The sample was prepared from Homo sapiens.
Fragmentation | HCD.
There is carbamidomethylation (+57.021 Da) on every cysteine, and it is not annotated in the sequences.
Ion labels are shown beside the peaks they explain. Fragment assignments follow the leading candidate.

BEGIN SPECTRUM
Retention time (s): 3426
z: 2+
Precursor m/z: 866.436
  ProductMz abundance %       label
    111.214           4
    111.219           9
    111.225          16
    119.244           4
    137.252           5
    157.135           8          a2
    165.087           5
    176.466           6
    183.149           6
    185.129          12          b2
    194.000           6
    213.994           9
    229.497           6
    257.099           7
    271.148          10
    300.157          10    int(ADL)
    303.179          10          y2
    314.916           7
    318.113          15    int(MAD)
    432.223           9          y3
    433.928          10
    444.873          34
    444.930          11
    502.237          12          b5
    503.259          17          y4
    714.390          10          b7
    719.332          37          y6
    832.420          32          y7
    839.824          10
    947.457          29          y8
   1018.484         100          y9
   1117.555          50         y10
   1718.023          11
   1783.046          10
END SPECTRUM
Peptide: ALMADLVADISEAEQR (prob. 99%)
PTMs: none
Formula: C72H122N20O27S
Bonds covered: 10 of 15
Protein: Amyloid beta A4 precursor protein-binding family B member 1-interacting protein (APBB1IP, Q7Z5R6)
Species: Homo sapiens
Precursor neutral mass: 1730.857 Da
Order not shown by the fragments: A1-L2, M3-D5, S11-E12, Q15-R16